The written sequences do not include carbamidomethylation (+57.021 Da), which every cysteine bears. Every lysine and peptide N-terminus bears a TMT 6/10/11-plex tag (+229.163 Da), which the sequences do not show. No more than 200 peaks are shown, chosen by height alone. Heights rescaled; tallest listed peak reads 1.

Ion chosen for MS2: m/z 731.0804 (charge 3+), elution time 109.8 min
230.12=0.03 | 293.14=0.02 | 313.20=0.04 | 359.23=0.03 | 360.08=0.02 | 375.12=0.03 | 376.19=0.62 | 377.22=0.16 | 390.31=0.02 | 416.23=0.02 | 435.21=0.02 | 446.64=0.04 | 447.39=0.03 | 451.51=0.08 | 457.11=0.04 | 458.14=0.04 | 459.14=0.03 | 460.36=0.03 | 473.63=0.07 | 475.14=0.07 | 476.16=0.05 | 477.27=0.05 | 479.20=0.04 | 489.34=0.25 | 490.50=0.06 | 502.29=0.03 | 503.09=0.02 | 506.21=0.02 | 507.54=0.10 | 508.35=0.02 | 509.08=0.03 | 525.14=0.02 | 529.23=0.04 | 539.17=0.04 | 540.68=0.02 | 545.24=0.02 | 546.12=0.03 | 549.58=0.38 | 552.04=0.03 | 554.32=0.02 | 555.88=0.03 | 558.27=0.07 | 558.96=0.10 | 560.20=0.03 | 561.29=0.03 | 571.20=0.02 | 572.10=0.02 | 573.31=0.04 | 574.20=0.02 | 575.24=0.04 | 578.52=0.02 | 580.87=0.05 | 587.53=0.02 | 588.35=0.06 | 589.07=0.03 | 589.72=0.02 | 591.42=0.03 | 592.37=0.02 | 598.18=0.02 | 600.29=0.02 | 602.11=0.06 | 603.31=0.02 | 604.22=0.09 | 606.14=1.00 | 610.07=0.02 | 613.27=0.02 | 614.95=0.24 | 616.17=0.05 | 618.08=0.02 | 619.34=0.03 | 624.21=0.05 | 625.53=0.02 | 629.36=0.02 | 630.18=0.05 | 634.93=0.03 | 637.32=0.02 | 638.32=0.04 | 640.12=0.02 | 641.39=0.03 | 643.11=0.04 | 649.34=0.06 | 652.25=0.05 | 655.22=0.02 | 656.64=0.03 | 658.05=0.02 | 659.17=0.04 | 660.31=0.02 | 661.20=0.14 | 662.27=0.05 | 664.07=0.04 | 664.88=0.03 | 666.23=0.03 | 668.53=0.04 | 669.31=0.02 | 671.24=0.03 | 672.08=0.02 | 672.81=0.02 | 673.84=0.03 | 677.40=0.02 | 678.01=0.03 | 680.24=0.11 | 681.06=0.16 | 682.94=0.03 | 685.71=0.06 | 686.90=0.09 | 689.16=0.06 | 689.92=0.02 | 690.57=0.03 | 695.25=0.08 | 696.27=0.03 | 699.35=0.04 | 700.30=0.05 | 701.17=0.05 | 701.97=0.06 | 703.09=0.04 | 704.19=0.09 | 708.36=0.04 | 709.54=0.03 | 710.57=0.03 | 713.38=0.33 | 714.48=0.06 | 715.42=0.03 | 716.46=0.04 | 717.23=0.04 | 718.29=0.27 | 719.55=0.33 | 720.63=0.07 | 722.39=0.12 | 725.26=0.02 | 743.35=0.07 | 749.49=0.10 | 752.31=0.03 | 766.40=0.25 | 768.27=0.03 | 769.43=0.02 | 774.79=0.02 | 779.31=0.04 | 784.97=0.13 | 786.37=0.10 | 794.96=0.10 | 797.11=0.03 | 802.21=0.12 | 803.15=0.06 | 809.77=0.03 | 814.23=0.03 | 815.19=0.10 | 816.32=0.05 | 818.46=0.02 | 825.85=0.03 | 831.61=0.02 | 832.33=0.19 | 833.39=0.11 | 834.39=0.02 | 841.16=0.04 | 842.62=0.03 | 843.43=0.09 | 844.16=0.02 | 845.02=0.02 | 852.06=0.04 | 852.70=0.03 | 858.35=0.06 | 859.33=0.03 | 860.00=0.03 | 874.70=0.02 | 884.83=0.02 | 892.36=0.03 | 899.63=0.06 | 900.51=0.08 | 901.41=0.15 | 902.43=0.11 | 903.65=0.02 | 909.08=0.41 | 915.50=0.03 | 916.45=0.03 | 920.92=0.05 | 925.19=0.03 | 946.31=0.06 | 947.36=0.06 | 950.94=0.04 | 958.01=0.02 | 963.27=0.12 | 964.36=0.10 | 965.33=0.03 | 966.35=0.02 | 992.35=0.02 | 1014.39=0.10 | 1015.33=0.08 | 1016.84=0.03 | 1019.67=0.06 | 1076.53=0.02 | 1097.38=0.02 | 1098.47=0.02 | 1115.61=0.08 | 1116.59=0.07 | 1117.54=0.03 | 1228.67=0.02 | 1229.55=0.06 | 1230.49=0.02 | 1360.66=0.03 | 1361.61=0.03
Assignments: y1 (376.19), b8-H2O^2 (549.58), y5 (718.29), b12^2 (766.40), y2 (489.34), b9^2 (614.95), y6 (832.33), y1 isotope (377.22), b6 (901.41), y4 (661.20), y7 (963.27), b5 (802.21), y6 isotope (833.39), b10^2 (680.24), b6 isotope (902.43), b7 (1014.39), y3 (604.22), b8 (1115.61), b8 isotope (1116.59), b4 (689.16), b5 isotope (803.15), y2 isotope (490.50), y4 isotope (662.27), b3 (529.23), b9 (1228.67), y8 (1076.53)
Interpretation: DALCLVLTLMNGGDLK [very likely]; alternatively DALCLVLTIMNGGDLK [long shot]
The sequence fits with Ile and with Leu.
Modifications: only the fixed ones
Bond coverage: 13 of 15
Neutral mass: 2190.219 Da

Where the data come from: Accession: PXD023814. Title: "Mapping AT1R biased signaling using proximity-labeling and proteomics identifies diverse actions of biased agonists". Sampled organism(s): Homo sapiens. Recorded for this sample: material: cells (streptavidin-enriched proximity-labeled proteins); genotype: doxycycline-inducible AT1R-APEX overexpression; extract: biotin-streptavidin enrichment; method: TMT multiplexed labeling, Orbitrap. Proteolytic enzyme: trypsin. These are CID spectra. Fragment masses are of low resolution, good to about 0.5 m/z.